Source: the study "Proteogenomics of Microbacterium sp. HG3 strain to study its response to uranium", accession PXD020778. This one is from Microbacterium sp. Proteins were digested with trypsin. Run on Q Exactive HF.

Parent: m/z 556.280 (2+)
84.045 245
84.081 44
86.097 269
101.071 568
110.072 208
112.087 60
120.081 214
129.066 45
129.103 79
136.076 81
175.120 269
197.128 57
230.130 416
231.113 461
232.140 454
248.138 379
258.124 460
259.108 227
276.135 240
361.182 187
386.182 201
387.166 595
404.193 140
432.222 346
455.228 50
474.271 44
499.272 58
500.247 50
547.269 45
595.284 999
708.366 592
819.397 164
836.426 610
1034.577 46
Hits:
1. QFQIYAEGR (0.99)
Modified residues: none
Matched intensity: 84%
Bond coverage: 7 of 8
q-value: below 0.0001
Order not shown by the fragments: Q1-F2
Annotation: 175.120: y(1), 232.140: y(2), 361.182: y(3), 432.222: y(4), 595.284: y(5), 708.366: y(6), 836.426: y(7), 276.135: b(2), 404.193: b(3), 819.397: y(7)-17, 258.124: b(2)-18, 259.108: b(2)-17, 386.182: b(3)-18, 387.166: b(3)-17, 499.272: b(4)-18, 500.247: b(4)-17, 101.071: a(1), 248.138: a(2), 547.269: prec-18(2+), 84.045: imm(E-18), 86.097: imm(L/I), 112.087: imm(R-17), 120.081: imm(F), 136.076: imm(Y)